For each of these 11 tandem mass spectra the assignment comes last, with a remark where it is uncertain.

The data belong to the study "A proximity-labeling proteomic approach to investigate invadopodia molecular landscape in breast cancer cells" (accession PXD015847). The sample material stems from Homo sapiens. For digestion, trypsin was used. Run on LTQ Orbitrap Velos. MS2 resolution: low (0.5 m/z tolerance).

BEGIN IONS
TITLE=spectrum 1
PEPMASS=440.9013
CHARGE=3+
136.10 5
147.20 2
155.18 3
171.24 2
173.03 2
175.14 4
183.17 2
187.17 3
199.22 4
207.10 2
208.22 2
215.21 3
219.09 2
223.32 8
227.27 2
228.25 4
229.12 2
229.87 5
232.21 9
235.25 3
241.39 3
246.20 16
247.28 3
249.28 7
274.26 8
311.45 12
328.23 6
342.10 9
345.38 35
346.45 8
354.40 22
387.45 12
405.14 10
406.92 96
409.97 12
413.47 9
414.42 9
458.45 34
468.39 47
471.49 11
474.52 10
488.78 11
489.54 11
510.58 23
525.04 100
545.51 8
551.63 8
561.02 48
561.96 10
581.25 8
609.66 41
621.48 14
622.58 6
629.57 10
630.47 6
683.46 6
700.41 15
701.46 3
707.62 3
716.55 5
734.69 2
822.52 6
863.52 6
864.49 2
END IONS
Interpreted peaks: y3 (345.38), y4 (458.45), b6 (700.41), y5 (621.48), y5(2+) (311.45), b8(2+) (488.78), y2 (232.21), b9(2+) (545.51), b6-NH3 (683.46), y5 iso1 (622.58), b7 (863.52), y4(2+) (229.87), imm Y (136.10), y1 (175.14), b6 iso1 (701.46), y2-NH3 (215.21), b7 iso1 (864.49)
Peptide candidates:
1) [+57.0215]-QKADEAYLIGR (40%)
2) QKADE[+57.0215]AYLIGR (10%)
3) QKAD[+57.0215]EAYLIGR (10%)
4) QK[+57.0215]ADEAYLIGR (10%)
5) another sequence or form (30%)
Same sequence; the site is what is uncertain.

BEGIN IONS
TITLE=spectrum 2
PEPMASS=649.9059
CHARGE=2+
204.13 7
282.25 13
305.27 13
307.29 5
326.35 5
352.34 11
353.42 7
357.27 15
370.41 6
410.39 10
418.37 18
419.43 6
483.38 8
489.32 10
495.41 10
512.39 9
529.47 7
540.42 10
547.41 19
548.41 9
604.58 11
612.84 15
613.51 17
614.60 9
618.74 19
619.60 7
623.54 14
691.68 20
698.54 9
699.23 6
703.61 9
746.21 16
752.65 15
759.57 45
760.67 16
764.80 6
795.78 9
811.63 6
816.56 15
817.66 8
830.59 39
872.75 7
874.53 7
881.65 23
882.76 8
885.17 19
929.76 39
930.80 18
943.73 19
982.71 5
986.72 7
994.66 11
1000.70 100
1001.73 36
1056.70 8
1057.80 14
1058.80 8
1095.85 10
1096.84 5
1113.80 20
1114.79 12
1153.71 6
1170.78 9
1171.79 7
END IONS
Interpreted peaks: y10 (1000.70), y7 (759.57), y9 (929.76), y10 iso1 (1001.73), b8 (881.65), y11 (1113.80), y5 (547.41), y9 iso1 (930.80), y4 (418.37), y7 iso1 (760.67), b7 (752.65), b2-NH3 (282.25), y3 (305.27), y11 iso1 (1114.79), b3-H2O (352.34), b9 (994.66), b5 (540.42), b4-NH3 (410.39), b10 (1095.85), a5 (512.39), y5 iso1 (548.41), b8 iso1 (882.76), y5-H2O (529.47), y8 (872.75), y2 (204.13), b3 (370.41), y4 iso1 (419.43), y10-H2O (982.71)
Peptide candidates:
1) [+57.0215]-KLAGILVELTGK (60%)
2) K[+57.0215]LAGILVELTGK (10%)
3) another sequence or form (30%)
Same sequence; the site is what is uncertain.

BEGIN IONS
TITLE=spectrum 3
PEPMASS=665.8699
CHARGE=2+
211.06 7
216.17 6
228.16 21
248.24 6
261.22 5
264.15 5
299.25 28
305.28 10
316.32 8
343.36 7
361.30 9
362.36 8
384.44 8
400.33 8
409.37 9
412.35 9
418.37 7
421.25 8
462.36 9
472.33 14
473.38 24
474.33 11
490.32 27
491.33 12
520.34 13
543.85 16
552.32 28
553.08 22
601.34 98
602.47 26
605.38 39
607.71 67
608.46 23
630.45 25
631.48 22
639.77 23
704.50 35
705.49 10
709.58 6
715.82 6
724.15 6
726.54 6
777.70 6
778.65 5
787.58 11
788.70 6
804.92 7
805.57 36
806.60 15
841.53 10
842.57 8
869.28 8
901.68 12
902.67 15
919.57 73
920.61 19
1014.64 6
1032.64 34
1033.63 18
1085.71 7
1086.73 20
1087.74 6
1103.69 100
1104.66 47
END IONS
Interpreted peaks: y10 (1103.69), y8 (919.57), y10 iso1 (1104.66), y5 (605.38), y7 (805.57), y6 (704.50), y9 (1032.64), y10(2+) (552.32), b3 (299.25), y4 (490.32), y4-NH3 (473.38), b2 (228.16), y8 iso1 (920.61), y9 iso1 (1033.63), y7 iso1 (806.60), y4-H2O (472.33), y4 iso1 (491.33), y6 iso1 (705.49), b8 (841.53), b4 (412.35), y10-H2O (1085.71), b2-NH3 (211.06), b7 (726.54), y9-H2O (1014.64), b7-NH3 (709.58)
Peptide candidates:
1) VQALNTVN[+0.9840]QSKK (98%)

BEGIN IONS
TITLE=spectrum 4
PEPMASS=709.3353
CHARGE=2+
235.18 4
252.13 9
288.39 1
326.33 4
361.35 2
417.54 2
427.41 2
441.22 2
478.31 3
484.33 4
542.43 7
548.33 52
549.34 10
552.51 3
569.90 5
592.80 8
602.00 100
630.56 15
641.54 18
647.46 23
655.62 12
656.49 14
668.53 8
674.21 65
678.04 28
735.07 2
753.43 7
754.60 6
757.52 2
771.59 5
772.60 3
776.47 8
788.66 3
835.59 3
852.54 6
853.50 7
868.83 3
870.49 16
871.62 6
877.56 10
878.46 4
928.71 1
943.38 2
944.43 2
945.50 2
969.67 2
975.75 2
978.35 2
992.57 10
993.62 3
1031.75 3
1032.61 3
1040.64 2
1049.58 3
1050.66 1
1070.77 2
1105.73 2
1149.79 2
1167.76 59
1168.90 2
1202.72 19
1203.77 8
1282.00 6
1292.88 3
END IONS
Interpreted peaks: -
Peptide candidates: unidentified

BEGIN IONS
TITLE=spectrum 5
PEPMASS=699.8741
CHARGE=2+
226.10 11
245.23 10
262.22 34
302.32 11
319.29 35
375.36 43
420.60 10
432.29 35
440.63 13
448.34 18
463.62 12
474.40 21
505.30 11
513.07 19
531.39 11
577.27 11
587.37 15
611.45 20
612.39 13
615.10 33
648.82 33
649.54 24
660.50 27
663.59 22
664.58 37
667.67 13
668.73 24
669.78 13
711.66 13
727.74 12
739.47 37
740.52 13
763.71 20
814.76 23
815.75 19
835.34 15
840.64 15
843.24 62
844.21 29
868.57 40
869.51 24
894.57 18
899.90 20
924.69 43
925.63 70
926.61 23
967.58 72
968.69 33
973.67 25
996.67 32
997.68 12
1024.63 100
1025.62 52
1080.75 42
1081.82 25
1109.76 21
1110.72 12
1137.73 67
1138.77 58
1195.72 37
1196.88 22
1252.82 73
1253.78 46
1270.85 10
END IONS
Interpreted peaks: b10 (1024.63), b12 (1252.82), b9 (967.58), b11 (1137.73), b11 iso1 (1138.77), b10 iso1 (1025.62), b12 iso1 (1253.78), y3 (375.36), b8 (868.57), y4 (432.29), y2 (262.22), b9 iso1 (968.69), b8 iso1 (869.51), b10(2+) (513.07), y5 (531.39), y2-NH3 (245.23)
Peptide candidates:
1) LSQTMLGHVGLN[+0.9840]K (75%)
2) another sequence or form (25%)

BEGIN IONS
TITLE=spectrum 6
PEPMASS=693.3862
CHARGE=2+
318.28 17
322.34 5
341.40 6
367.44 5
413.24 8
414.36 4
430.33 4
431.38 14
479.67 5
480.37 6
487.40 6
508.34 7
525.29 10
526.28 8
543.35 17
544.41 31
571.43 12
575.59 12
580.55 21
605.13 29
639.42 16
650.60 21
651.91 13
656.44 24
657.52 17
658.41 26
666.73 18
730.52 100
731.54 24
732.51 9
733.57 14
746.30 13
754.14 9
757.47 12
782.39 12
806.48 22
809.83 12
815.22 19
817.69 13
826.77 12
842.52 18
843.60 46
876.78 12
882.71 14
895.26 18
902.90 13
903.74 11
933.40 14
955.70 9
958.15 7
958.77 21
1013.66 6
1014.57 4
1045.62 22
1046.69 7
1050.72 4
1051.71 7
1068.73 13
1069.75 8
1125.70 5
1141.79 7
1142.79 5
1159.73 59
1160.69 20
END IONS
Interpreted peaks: -
Peptide candidates: no confident match

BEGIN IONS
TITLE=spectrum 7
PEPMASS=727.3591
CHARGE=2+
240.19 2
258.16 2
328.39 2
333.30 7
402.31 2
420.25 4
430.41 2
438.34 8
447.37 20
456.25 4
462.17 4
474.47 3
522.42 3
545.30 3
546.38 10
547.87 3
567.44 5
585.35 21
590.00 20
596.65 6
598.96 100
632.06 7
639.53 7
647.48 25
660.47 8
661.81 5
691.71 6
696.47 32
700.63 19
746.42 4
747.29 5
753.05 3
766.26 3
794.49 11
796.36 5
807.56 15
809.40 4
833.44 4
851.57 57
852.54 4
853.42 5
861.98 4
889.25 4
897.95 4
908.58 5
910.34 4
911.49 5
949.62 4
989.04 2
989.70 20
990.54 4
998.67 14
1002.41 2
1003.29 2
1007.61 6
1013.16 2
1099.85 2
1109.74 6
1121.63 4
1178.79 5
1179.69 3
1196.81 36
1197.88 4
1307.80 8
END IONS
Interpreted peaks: y10(2+) (598.96), y7 (851.57), y10 (1196.81), y5 (647.48), b5-H2O (585.35), y3 (447.37), b9-H2O (989.70), y10-H2O(2+) (590.00), b7 (807.56), y8 (998.67), y6 (794.49), y4 (546.38), b6 (660.47), b4-H2O (438.34), y2 (333.30), b9 (1007.61), b8 (908.58), y10-H2O (1178.79), y7 iso1 (852.54), b4 (456.25), y10 iso1 (1197.88), b10 (1121.63), b2 (258.16), b2-H2O (240.19), y3-NH3 (430.41)
Peptide candidates:
1) [+27.9949]-TQPTFGFTVNWK (85%)
2) another sequence or form (15%)

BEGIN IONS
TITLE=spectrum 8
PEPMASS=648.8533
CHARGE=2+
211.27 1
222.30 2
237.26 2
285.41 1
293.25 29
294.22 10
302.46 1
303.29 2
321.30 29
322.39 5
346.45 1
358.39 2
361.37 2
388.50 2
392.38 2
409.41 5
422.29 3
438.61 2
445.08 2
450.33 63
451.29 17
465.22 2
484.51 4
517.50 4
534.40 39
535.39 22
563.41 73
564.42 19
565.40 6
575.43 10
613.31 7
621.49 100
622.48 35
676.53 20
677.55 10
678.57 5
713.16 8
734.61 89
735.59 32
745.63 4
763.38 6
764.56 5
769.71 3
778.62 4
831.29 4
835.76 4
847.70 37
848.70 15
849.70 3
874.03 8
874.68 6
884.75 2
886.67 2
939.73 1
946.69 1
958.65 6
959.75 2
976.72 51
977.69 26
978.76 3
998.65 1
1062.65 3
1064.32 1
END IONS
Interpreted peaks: y5 (621.49), y6 (734.61), b4 (563.41), b3 (450.33), y8 (976.72), y4 (534.40), y7 (847.70), y5 iso1 (622.48), y6 iso1 (735.59), b2 (321.30), a2 (293.25), y8 iso1 (977.69), b5 (676.53), b4 iso1 (564.42), b3 iso1 (451.29), y7 iso1 (848.70), b5 iso1 (677.55), y8-H2O (958.65), b6-H2O (745.63), y4-NH3 (517.50), a3 (422.29), b2-H2O (303.29)
Peptide candidates:
1) [+26.0157]-FFEILSPVYR (85%)
2) another sequence or form (15%)

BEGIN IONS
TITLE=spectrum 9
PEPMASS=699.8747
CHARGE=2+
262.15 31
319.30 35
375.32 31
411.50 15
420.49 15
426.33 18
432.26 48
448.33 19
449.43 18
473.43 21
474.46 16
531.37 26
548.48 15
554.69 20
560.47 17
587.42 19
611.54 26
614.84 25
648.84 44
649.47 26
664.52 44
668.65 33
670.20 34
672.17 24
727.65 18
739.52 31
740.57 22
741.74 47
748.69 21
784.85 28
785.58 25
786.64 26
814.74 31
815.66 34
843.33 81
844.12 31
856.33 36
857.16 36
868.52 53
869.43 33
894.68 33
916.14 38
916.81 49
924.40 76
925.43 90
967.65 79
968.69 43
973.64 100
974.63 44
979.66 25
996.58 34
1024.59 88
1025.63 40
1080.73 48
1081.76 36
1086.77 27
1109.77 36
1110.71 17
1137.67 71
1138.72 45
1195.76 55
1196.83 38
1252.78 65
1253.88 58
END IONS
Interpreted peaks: -
Peptide candidates: no peptide assigned

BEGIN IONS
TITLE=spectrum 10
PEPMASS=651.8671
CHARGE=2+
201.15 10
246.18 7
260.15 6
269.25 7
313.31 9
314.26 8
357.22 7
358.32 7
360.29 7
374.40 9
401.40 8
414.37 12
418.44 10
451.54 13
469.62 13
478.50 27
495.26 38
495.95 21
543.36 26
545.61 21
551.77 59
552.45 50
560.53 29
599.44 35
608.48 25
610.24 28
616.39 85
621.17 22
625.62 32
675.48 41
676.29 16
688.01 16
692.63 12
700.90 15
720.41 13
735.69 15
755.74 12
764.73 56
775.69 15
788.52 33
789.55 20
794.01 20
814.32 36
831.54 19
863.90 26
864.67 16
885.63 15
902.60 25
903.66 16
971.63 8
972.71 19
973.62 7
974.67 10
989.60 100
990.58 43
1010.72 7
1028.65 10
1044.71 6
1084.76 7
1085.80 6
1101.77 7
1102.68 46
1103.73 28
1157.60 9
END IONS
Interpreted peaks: y8 (989.60), y9(2+) (551.77), y9 (1102.68), y8 iso1 (990.58), y5 (675.48), y8(2+) (495.26), y6 (788.52), y4 (560.53), y9 iso1 (1103.73), y4-NH3 (543.36), y10(2+) (608.48), y7 (902.60), y6 iso1 (789.55), y5 iso1 (676.29), y7 iso1 (903.66), b2 (201.15), b9 (1028.65), y3 (374.40), b4 (401.40), b3 (314.26), y8-H2O (971.63), y3-NH3 (357.22), b9-H2O (1010.72), y9-H2O (1084.76)
Peptide candidates:
1) SLLSNLDE[+57.0215]VKK (70%)
2) another sequence or form (30%)

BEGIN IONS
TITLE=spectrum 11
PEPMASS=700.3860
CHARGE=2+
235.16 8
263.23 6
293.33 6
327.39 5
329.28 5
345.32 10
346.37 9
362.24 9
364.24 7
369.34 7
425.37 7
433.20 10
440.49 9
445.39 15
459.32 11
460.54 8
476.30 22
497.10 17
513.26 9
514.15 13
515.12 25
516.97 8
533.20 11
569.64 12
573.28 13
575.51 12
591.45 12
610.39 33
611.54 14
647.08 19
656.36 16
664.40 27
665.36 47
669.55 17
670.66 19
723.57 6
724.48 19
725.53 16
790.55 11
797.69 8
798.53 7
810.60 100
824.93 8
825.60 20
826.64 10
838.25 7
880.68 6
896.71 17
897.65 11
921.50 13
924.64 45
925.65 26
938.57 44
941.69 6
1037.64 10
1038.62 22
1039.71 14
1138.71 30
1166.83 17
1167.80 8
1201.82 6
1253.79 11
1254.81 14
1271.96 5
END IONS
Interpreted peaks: b8 (924.64), b5 (610.39), a10 (1138.71), b8 iso1 (925.65), b9 (1038.62), y4 (476.30), b7 (825.60), b6 (724.48), b5 iso1 (611.54), b9 iso1 (1039.71), y5 (575.51), b11 (1253.79), y4-NH3 (459.32), y7 (790.55), y3-NH3 (345.32), b7 iso1 (826.64), y3 (362.24), y11 (1201.82)
Peptide candidates:
1) [+42.0106]-RVQALNTVNQSK (70%)
2) another sequence or form (30%)